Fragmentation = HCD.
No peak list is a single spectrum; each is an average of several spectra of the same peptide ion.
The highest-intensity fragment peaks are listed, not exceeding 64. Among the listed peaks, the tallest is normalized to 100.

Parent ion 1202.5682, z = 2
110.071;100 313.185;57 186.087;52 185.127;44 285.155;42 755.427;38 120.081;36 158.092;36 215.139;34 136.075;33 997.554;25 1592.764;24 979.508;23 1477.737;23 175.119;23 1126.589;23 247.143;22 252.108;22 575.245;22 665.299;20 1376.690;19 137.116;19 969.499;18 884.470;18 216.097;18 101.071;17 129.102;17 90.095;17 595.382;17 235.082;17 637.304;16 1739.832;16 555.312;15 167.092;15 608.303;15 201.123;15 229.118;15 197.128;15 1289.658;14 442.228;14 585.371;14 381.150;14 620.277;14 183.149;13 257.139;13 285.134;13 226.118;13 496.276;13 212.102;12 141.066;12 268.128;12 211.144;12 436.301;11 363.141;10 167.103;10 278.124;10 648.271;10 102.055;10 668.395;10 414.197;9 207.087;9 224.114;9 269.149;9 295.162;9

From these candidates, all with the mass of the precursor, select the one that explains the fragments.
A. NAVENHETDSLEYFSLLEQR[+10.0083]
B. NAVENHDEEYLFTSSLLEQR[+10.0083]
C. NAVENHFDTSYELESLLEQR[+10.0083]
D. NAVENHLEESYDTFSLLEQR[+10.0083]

Best fit: C

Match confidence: 99%
Ion assignments: 185.127 (y1), 313.185 (y2), 442.228 (y3), 555.312 (y4), 668.395 (y5), 755.427 (y6), 884.470 (y7), 997.554 (y8), 1126.589 (y9), 1289.658 (y10), 1376.690 (y11), 1477.737 (y12), 1592.764 (y13), 1739.832 (y14), 186.087 (b2), 285.155 (b3), 414.197 (b4), 665.299 (b6), 268.128 (b3-NH3), 648.271 (b6-NH3), 158.092 (a2), 637.304 (a6), 201.123 (int SL), 224.114 (int NH-CO), 229.118 (int VE), 252.108 (int NH), 257.139 (int HF-CO), 285.134 (int HF), 363.141 (int ENH-H2O), 381.150 (int ENH), 101.071 (immonium Q), 102.055 (immonium E), 110.071 (immonium H), 120.081 (immonium F), 136.075 (immonium Y)